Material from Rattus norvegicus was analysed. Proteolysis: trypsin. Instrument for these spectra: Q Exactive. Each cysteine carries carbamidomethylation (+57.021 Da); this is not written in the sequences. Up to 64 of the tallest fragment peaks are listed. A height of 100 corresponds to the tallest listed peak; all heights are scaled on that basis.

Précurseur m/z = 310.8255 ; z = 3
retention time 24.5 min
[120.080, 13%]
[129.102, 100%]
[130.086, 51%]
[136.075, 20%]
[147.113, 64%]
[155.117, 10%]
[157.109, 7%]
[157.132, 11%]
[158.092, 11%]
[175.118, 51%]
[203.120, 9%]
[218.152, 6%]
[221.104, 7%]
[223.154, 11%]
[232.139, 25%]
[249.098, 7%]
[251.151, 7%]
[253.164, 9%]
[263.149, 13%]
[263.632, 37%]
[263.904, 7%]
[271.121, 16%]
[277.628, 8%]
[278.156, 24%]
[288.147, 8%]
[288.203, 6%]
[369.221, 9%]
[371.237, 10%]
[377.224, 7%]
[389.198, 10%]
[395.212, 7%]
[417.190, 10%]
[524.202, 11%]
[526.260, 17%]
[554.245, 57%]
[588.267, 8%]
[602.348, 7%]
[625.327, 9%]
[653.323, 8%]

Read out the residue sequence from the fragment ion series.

Precursor m/z 310.8255, charge 3+, neutral mass 929.455 Da.

Beginning at water plus a proton (19.018), read the y ions from the C-terminus:
y1 147.113: +128.095 = K
y2 278.156: +131.043 = M
y3 377.224: +99.068 = V
Delta (MH+ - last y): 553.24 = residues not identified by this step

b ladder (N-terminus first), start = proton (1.007):
b2 288.147: +287.140 = possibly M + R, or T + W (order not shown)
b3 417.190: +129.043 = E
b4 554.245: +137.055 = H
b5 653.323: +99.078 = V
Step from the last b ion to MH+ less water: 259.13 = possibly K + M (order not shown)

The steps fix (287.140 Da)EHVMK, where a mass stands for residues that they leave open.

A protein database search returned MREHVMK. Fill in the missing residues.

The gap of 287.140 is MR, calculated 287.142.
Peptide mass: 929.458 Da (calculated).

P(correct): 0.99
Explained peaks:
- y1-H2O, 129.10
- y1-NH3, 130.09
- y1, 147.11
- b2-NH3, 271.12
- b4++, 277.63
- y2, 278.16
- b2, 288.15
- y3, 377.22
- a3, 389.20
- b3, 417.19
- b4, 554.25
- a5, 625.33
- b5, 653.32